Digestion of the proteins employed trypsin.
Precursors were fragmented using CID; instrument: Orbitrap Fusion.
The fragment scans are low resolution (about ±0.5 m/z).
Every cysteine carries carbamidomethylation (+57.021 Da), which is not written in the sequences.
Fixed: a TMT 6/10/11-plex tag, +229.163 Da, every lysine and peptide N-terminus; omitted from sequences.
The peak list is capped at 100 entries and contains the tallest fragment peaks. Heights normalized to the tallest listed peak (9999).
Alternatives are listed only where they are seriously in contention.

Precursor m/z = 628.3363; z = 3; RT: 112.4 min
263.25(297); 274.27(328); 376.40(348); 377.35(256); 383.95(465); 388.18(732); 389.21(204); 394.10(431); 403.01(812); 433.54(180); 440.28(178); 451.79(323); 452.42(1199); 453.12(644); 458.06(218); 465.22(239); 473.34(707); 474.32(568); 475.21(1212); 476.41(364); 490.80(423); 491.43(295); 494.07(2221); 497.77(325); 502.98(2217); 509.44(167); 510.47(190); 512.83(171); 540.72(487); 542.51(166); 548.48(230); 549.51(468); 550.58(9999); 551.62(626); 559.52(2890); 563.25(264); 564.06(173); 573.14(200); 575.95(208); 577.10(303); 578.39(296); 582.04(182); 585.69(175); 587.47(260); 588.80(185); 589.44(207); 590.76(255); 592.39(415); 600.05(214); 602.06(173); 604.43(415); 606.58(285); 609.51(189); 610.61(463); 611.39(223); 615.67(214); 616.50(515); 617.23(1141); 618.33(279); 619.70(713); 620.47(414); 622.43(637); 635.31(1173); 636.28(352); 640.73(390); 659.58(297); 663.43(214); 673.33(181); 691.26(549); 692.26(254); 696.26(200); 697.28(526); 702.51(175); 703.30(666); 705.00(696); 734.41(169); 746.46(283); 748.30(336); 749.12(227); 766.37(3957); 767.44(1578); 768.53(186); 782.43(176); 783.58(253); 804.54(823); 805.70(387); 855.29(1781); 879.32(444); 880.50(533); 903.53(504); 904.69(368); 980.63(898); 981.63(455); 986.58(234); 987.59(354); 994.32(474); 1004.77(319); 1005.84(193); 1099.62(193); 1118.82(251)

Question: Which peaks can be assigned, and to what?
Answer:
550.58 → b9-H2O(2+)
766.37 → y6
559.52 → b9(2+)
494.07 → b8-H2O(2+)
502.98 → b8(2+)
855.29 → b14(2+)
767.44 → y6+i
475.21 → y4
452.42 → b7(2+)
635.31 → y5
617.23 → y5-H2O
980.63 → y8
804.54 → b6
403.01 → b6(2+)
388.18 → y3
903.53 → b7
981.63 → y8+i
879.32 → y7
805.70 → b6+i
904.69 → b7+i
636.28 → y5+i
274.27 → y2
389.21 → y3+i

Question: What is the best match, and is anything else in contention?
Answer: ATTSTLVTIMCSNVR [0.99]

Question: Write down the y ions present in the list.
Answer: y2, y3, y4, y5, y6, y7 and y8.

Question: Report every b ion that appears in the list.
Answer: b6, b7, b8, b9 and b14.

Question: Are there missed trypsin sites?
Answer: The peptide contains none.

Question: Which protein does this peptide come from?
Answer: Zymogen granule membrane glycoprotein (PAPYR_1452, A0ABQ8UT05), residues 2737 to 2751.